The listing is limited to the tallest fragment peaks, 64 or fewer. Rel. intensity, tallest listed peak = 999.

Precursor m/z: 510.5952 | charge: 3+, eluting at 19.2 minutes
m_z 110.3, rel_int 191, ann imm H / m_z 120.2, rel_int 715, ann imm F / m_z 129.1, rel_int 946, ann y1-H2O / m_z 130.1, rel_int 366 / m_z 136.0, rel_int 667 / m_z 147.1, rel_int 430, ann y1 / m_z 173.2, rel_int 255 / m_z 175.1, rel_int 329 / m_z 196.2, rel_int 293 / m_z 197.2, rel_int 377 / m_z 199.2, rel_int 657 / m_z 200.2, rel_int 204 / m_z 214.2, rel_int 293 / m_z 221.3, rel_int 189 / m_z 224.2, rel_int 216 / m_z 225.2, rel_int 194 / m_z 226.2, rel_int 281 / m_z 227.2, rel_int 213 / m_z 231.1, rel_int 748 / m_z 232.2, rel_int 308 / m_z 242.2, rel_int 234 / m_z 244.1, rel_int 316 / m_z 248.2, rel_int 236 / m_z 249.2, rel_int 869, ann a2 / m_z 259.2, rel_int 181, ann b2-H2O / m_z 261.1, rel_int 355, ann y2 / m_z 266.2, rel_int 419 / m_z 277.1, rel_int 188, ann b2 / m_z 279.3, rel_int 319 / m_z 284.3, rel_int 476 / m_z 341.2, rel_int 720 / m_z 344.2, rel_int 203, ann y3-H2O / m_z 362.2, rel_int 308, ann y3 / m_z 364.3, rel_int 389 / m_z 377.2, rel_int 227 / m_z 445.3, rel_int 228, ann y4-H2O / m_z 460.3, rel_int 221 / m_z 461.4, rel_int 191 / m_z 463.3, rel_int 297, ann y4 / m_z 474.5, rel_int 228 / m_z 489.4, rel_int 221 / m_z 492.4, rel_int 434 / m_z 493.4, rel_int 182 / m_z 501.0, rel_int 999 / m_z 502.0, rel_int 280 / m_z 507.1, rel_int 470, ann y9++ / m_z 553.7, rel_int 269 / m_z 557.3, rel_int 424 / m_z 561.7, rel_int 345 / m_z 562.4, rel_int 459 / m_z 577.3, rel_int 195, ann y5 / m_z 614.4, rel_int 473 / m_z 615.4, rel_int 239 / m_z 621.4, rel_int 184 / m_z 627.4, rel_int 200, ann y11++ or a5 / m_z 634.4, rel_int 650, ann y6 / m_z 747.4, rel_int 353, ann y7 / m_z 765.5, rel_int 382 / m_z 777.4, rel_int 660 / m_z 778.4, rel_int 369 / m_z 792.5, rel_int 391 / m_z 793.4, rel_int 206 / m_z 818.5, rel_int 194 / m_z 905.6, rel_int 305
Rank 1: EFLQHQLGNTTNK (prob. 99%)
Calculated mass: 1528.7634 Da
Mass error: +0.2 ppm
Bond coverage: 9 of 12
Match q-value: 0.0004
Neutral mass: 1528.764 Da

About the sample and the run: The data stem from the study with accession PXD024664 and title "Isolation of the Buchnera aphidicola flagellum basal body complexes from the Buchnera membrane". Origin (species): Buchnera aphidicola str. APS (Acyrthosiphon pisum). The sample: strain: APS (symbiont of Acyrthosiphon pisum); material: Buchnera cells isolated from pea aphids; host: Acyrthosiphon pisum line LSR1, 4th instar. The peptides come from proteins digested with trypsin. The data come from Orbitrap Fusion. Fragments were measured at unit resolution, so match them within 0.5 m/z.